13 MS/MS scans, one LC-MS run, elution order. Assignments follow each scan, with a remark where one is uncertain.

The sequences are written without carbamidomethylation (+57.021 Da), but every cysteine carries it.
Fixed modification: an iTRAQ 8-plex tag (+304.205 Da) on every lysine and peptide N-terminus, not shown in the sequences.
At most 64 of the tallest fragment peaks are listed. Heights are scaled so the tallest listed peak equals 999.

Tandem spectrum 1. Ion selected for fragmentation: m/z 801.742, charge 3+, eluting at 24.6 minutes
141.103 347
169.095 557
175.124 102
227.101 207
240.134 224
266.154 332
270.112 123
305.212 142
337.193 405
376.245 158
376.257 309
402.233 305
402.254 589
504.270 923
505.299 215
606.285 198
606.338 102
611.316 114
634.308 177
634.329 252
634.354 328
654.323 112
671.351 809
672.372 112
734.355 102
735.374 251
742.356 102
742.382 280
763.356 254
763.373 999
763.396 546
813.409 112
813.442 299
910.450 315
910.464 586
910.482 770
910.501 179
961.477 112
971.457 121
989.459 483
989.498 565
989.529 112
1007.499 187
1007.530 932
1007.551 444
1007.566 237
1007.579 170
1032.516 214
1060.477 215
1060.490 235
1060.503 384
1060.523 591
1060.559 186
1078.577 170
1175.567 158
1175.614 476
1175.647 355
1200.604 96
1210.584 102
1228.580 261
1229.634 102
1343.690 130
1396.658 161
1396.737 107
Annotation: 671.351 = y7 | 742.382 = y8 +A | 813.409 = y9 +A | 910.482 = y10 +P | 1007.530 = y11 +P | 504.270 = y11++ | 1078.577 = y12 +A | 1175.614 = y13 +P | 1343.690 = y15 +PA | 376.245 = b1 +A | 505.299 = b2 +E | 634.329 = b3 +E | 763.373 = b4 +E | 989.459 = b6 +PE | 1060.503 = b7 +A | 1228.580 = b9 +PA | 654.323 = y7-NH3 | 989.529 = y11-H2O | 1060.559 = y12-H2O | 1229.634 = y14-NH3 | 1396.737 = y16-H2O | 763.396 = y17-H2O++ | 971.457 = b6-H2O | 1210.584 = b9-H2O | 606.338 = a3 | 735.374 = a4 | 961.477 = a6 | 1032.516 = a7 | 1200.604 = a9 | 141.103 = int. AP-CO | 169.095 = int. AP | 227.101 = int. EP | 240.134 = int. APA | 305.212 = intact tag
Suggested sequence: AEEEPEAPAPAPPAAPGDAGVR
Match confidence: 99%
Could also be: none in contention
Intensity explained: 57%; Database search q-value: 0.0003; Order not shown by the fragments: P5-E6, P8-A9, P16-R22

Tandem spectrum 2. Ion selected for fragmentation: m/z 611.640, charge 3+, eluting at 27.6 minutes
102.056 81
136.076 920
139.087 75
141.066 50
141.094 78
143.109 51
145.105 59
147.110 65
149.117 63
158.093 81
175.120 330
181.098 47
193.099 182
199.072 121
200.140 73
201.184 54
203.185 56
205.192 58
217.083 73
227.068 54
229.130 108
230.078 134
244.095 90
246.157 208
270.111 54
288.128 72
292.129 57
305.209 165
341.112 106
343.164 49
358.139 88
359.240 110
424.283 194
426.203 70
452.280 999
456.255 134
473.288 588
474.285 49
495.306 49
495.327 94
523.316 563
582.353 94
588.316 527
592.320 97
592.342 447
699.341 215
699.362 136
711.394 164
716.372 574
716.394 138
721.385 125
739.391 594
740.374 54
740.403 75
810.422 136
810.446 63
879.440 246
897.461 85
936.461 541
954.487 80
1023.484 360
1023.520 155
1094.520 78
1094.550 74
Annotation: 175.120 = y1 +R | 246.157 = y2 +A | 359.240 = y3 +I | 473.288 = y4 +N | 588.316 = y5 +D | 716.372 = y6 +Q | 879.440 = y7 +Y | 936.461 = y8 +G | 1023.484 = y9 +S | 1094.520 = y10 +A | 452.280 = b1 +F | 523.316 = b2 +A | 739.391 = b4 +SE | 810.422 = b5 +A | 897.461 = b6 +S | 954.487 = b7 +G | 158.093 = y1-NH3 | 229.130 = y2-NH3 | 456.255 = y4-NH3 | 699.341 = y6-NH3 | 592.342 = b3-H2O | 721.385 = b4-H2O | 424.283 = a1 | 495.327 = a2 | 582.353 = a3 | 711.394 = a4 | 199.072 = int. SE-H2O | 217.083 = int. SE | 230.078 = int. DN | 244.095 = int. QD | 292.129 = int. YQ | 343.164 = int. DNI | 358.139 = int. QDN | 102.056 = immonium E | 136.076 = immonium Y
Suggested sequence: FASEASGYQDNIAR
Match confidence: 99%
Could also be: none in contention
Intensity explained: 80%; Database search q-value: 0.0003; Order not shown by the fragments: S3-E4

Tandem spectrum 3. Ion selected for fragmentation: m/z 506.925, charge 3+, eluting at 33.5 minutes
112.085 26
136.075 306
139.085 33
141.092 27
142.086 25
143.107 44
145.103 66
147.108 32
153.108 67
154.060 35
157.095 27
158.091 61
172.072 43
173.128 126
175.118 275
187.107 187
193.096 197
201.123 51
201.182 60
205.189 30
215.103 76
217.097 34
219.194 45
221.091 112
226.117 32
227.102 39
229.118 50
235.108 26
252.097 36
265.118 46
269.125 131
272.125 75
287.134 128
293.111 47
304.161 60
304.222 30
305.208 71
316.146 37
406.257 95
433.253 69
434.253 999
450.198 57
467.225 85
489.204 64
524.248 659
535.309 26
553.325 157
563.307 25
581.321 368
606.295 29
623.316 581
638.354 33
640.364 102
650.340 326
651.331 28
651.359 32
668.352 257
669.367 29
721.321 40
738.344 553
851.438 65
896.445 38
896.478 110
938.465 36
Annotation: 175.118 = y1 +R | 304.161 = y2 +E | 467.225 = y3 +Y | 524.248 = y4 +G | 623.316 = y5 +V | 738.344 = y6 +D | 851.438 = y7 +I | 938.465 = y8 +S | 434.253 = b1 +E | 581.321 = b2 +F | 668.352 = b3 +S | 896.478 = b5 +ID | 158.091 = y1-NH3 | 287.134 = y2-NH3 | 450.198 = y3-NH3 | 606.295 = y5-NH3 | 721.321 = y6-NH3 | 563.307 = b2-H2O | 650.340 = b3-H2O | 406.257 = a1 | 553.325 = a2 | 640.364 = a3 | 157.095 = int. VG | 173.128 = int. SI-CO | 187.107 = int. DV-CO | 193.096 = int. GY-CO | 201.123 = int. SI | 215.103 = int. DV | 217.097 = int. FS-H2O | 221.091 = int. GY | 229.118 = int. ID | 235.108 = int. FS | 265.118 = int. YE-CO | 272.125 = int. DVG | 293.111 = int. YE | 136.075 = immonium Y
Suggested sequence: EFSIDVGYER
Match confidence: 99%
Could also be: none in contention
Intensity explained: 84%; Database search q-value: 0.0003; Order not shown by the fragments: none

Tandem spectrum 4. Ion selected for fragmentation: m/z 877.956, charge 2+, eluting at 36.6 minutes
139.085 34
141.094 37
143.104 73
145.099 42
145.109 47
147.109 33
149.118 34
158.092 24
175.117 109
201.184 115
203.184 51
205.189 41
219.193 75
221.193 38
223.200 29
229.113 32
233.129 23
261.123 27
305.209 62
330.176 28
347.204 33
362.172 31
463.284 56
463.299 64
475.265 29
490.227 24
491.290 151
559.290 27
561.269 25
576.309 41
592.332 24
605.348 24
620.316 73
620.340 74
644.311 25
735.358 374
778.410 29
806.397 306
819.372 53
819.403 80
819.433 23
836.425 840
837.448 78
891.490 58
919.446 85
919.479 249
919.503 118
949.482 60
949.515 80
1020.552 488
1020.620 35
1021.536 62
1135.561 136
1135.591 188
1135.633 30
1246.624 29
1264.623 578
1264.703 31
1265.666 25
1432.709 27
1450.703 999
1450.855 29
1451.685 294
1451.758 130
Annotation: 175.117 = y1 +R | 347.204 = y3 +AT | 475.265 = y4 +Q | 576.309 = y5 +T | 836.425 = y7 +PY | 949.515 = y8 +I | 1020.552 = y9 +A | 1135.561 = y10 +D | 1264.623 = y11 +E | 491.290 = b1 +W | 620.340 = b2 +E | 735.358 = b3 +D | 806.397 = b4 +A | 919.479 = b5 +I | 158.092 = y1-NH3 | 330.176 = y3-NH3 | 559.290 = y5-NH3 | 819.403 = y7-NH3 | 1246.624 = y11-H2O | 463.299 = a1 | 592.332 = a2 | 891.490 = a5 | 233.129 = int. PY-CO | 261.123 = int. PY | 362.172 = int. PYT | 490.227 = int. PYTQ | 561.269 = int. PYTQA
Suggested sequence: WEDAIPYTQATR
Match confidence: 99%
Could also be: none in contention
Intensity explained: 55%; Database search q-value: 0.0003; Order not shown by the fragments: P6-Y7, A10-T11

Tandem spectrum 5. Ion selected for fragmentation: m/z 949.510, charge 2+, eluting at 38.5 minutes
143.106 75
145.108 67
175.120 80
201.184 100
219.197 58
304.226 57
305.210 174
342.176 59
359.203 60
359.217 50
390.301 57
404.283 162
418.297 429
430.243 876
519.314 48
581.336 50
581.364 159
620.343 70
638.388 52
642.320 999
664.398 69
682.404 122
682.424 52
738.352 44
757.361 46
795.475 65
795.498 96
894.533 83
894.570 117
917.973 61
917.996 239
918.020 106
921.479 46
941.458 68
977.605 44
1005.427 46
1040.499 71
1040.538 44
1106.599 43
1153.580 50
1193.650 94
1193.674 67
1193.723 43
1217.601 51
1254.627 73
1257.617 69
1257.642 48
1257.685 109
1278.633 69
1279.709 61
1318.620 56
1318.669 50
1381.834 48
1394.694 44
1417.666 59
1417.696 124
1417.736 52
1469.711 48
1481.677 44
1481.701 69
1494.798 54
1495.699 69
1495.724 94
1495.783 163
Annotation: 175.120 = y1 +R | 1106.599 = y9 | 404.283 = b1 +V | 921.479 = b6 | 430.243 = y7-NH3++ | 305.210 = intact tag
Suggested sequence: VTDATETTITISWR
Match confidence: 75%
Could also be: anything else, probability 25%

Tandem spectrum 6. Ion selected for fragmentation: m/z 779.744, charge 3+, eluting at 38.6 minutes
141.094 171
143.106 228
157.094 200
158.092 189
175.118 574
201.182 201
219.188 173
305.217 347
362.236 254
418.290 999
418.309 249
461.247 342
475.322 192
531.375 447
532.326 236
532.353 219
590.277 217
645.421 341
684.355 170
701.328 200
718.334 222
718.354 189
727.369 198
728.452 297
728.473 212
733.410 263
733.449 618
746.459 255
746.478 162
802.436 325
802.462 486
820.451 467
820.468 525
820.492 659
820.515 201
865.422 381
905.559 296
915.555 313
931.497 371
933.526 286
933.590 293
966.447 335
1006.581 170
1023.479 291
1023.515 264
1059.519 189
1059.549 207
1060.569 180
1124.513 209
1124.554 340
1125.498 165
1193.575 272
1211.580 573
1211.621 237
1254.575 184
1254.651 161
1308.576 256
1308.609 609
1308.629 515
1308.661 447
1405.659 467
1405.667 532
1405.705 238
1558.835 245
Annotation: 175.118 = y1 +R | 931.497 = y9 | 1059.549 = y11 +GA | 362.236 = b1 +G | 475.322 = b2 +L | 532.353 = b3 +G | 645.421 = b4 +L | 746.478 = b5 +T | 158.092 = y1-NH3 | 728.452 = b5-H2O | 305.217 = intact tag
Suggested sequence: GLGLTMEGSQGAGGLESELAR
Match confidence: 90%
Could also be: none in contention
Intensity explained: 16%; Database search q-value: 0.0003; Order not shown by the fragments: M6-Q10, G11-A12, G13-A20

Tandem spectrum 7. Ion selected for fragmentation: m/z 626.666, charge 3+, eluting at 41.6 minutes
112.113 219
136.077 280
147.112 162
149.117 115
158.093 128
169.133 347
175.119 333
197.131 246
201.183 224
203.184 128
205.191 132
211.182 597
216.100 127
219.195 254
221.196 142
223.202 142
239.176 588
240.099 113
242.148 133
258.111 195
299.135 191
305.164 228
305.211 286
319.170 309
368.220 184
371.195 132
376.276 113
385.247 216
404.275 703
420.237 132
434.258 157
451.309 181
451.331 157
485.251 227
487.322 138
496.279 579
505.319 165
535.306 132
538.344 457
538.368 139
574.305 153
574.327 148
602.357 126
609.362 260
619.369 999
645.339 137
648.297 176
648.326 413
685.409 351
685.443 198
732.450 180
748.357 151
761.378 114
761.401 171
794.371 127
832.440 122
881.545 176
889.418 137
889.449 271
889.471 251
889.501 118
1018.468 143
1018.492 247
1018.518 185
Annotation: 175.119 = y1 +R | 485.251 = y3 +YF | 648.326 = y4 +Y | 761.401 = y5 +I | 832.440 = y6 +A | 889.449 = y7 +G | 1018.492 = y8 +E | 404.275 = b1 +V | 505.319 = b2 +T | 619.369 = b3 +N | 732.450 = b4 +L | 158.093 = y1-NH3 | 305.164 = y2-NH3 | 487.322 = b2-H2O | 602.357 = b3-NH3 | 242.148 = int. GAI | 136.077 = immonium Y | 305.211 = intact tag
Suggested sequence: VTNLQEGAIYYFR
Match confidence: 99%
Could also be: none in contention
Intensity explained: 35%; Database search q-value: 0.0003; Order not shown by the fragments: Y11-F12

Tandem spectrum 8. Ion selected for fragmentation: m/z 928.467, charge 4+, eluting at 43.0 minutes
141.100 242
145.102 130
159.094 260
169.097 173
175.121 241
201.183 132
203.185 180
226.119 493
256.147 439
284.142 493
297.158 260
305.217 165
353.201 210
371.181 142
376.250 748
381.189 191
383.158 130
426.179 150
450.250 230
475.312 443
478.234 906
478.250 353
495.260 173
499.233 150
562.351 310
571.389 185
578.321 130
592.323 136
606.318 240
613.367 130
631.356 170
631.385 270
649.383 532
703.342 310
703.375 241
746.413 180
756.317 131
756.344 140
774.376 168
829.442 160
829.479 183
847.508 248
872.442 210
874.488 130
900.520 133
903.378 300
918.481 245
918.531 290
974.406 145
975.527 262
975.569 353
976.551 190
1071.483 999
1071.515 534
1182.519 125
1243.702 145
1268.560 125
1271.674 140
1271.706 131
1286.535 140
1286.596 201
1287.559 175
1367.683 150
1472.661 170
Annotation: 175.121 = y1 +R | 478.234 = y4 +SSE | 756.317 = y6 +YD | 903.378 = y7 +F | 974.406 = y8 +A | 1071.483 = y9 +P | 1472.661 = y12 +WSQ | 376.250 = b1 +A | 475.312 = b2 +V | 562.351 = b3 +S | 649.383 = b4 +S | 918.531 = b7 +PTA | 975.527 = b8 +G | 1271.674 = b11 +PAQ | 1182.519 = y10-NH3 | 1268.560 = y11-H2O | 829.479 = b6-H2O | 900.520 = b7-H2O | 1243.702 = a11 | 226.119 = int. AGP | 297.158 = int. PAQ | 495.260 = int. PTAGPA | 499.233 = int. PWSQ | 159.094 = immonium W
Suggested sequence: AVSSPTAGPAQPPPWPQPAPWSQPAFYDSSER
Match confidence: 90%
Could also be: none in contention
Intensity explained: 47%; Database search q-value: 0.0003; Order not shown by the fragments: P5-A7, P9-Q11, P12-P20, W21-Q23, Y27-D28, S29-E31

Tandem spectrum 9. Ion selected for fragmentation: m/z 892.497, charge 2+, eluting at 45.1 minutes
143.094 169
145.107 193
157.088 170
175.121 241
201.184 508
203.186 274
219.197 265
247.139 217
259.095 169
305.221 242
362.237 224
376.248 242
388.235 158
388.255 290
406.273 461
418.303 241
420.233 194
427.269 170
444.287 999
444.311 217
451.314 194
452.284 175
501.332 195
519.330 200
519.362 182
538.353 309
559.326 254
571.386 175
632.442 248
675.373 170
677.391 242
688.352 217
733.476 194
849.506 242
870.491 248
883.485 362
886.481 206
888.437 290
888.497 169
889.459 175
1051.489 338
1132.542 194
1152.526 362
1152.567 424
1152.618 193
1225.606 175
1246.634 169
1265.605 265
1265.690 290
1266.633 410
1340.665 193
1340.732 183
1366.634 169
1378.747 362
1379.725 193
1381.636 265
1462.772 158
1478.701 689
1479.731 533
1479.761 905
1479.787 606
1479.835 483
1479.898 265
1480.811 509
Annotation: 175.121 = y1 +R | 444.287 = y4 +VGL | 559.326 = y5 +D | 688.352 = y6 +E | 888.437 = y8 +AE | 1051.489 = y9 +Y | 1152.567 = y10 +T | 1378.747 = y12 +IL | 733.476 = b4 | 1340.665 = b9 | 427.269 = y4-NH3 | 501.332 = b2-H2O | 883.485 = precursor-H2O++
Suggested sequence: TILTYAEEDVGLR
Match confidence: 99%
Could also be: none in contention
Intensity explained: 23%; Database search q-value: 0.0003; Order not shown by the fragments: A6-E7, V10-L12

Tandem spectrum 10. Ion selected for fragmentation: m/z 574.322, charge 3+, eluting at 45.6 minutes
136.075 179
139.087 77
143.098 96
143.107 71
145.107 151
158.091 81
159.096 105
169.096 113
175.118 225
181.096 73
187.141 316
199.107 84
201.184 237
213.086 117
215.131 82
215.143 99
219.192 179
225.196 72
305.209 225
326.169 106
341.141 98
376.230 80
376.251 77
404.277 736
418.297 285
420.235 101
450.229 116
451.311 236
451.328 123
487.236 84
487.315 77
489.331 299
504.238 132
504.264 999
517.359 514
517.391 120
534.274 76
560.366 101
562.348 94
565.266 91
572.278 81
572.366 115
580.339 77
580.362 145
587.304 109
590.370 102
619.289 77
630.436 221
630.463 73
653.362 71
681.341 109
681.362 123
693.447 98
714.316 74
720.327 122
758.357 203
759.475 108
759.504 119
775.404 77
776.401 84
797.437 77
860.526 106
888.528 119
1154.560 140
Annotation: 175.118 = y1 +R | 504.264 = y4 +PTM | 619.289 = y5 +D | 720.327 = y6 +T | 404.277 = b1 +V | 517.359 = b2 +L | 630.436 = b3 +L | 759.475 = b4 +E | 888.528 = b5 +E | 158.091 = y1-NH3 | 487.236 = y4-NH3 | 305.209 = intact tag
Suggested sequence: VLLEELTDPTMR
Match confidence: 99%
Could also be: none in contention
Intensity explained: 36%; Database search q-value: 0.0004; Order not shown by the fragments: P9-M11

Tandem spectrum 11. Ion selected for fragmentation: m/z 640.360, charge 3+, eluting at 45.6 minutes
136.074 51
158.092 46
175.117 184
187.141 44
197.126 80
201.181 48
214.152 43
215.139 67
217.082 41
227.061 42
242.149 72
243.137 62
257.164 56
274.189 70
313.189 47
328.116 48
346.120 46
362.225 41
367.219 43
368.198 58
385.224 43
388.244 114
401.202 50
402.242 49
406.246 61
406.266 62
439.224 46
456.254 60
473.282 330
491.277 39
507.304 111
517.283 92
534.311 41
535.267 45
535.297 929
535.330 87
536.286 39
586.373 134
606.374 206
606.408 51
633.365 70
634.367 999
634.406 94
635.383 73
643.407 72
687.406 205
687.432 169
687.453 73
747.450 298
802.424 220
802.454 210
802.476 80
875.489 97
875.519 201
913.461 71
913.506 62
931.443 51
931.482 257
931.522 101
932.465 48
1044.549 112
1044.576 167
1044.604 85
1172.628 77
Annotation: 175.117 = y1 +R | 274.189 = y2 +V | 402.242 = y3 +Q | 473.282 = y4 +A | 586.373 = y5 +L | 687.406 = y6 +T | 802.454 = y7 +D | 931.482 = y8 +E | 1044.576 = y9 +L | 1172.628 = y10 +Q | 406.266 = b1 +T | 535.297 = b2 +E | 634.367 = b3 +V | 747.450 = b4 +I | 875.519 = b5 +Q | 158.092 = y1-NH3 | 257.164 = y2-NH3 | 385.224 = y3-NH3 | 456.254 = y4-NH3 | 913.461 = y8-H2O | 517.283 = b2-H2O | 507.304 = a2 | 606.374 = a3 | 197.126 = int. TL-H2O | 215.139 = int. TL | 217.082 = int. DT | 242.149 = int. IQ | 313.189 = int. LAQ | 401.202 = int. DTLA
Suggested sequence: TEVIQLEDTLAQVR
Match confidence: 99%
Could also be: none in contention
Intensity explained: 68%; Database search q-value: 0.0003; Order not shown by the fragments: none

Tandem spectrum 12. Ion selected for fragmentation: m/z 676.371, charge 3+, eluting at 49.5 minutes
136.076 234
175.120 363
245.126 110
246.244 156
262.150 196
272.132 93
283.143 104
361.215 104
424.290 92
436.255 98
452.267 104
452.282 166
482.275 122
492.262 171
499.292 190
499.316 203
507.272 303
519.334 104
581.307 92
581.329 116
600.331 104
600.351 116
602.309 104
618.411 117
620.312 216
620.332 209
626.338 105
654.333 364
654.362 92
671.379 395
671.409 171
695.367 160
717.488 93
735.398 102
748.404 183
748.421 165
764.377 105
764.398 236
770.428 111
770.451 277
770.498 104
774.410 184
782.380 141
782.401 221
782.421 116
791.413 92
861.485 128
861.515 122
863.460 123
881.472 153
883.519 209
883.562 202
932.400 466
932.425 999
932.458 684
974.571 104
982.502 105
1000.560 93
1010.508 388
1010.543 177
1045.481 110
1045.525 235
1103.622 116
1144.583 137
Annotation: 175.120 = y1 +R | 499.292 = y4 +PLN | 600.351 = y5 +T | 671.379 = y6 +A | 770.451 = y7 +V | 883.519 = y8 +L | 507.272 = b2 +SD | 654.333 = b3 +F | 932.425 = b5 +YD | 1045.525 = b6 +I | 1144.583 = b7 +V | 272.132 = y2-NH3 | 482.275 = y4-NH3 | 654.362 = y6-NH3 | 626.338 = a3 | 136.076 = immonium Y
Suggested sequence: SDFYDIVLVATPLNR
Match confidence: 99%
Could also be: none in contention
Intensity explained: 35%; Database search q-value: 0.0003; Order not shown by the fragments: S1-D2, Y4-D5, P12-N14

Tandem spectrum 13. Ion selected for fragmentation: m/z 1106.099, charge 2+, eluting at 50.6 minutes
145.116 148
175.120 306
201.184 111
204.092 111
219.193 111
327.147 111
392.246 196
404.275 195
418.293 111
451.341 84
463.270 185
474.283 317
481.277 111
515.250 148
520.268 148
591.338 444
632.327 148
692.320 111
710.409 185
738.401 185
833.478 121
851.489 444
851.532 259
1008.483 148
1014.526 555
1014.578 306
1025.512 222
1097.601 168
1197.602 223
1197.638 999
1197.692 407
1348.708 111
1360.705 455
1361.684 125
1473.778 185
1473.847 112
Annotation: 175.120 = y1 +R | 474.283 = y3 +LW | 1197.638 = y10 | 1360.705 = y11 +Y | 1473.778 = y12 +L | 392.246 = b1 +S | 591.338 = b3 +AQ | 738.401 = b4 +F | 851.489 = b5 +L | 833.478 = b5-H2O | 1097.601 = precursor-NH3++ | 481.277 = int. PAAQL
Suggested sequence: SAQFLYPAAQLQDLWR
Match confidence: 90%
Could also be: none in contention
Intensity explained: 47%; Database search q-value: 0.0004; Order not shown by the fragments: A2-Q3, P7-D13, L14-W15

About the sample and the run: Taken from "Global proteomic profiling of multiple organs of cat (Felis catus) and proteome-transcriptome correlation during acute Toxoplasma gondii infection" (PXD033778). The sample was prepared from Felis catus. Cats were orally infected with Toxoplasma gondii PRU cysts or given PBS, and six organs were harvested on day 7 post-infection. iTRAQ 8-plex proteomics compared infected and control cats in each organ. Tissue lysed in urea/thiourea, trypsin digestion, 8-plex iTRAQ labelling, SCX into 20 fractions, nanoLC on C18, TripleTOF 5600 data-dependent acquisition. Sample conditions: time: 7 days post-infection. Proteins were cut into peptides with trypsin. The mass spectrometer was TripleTOF 5600.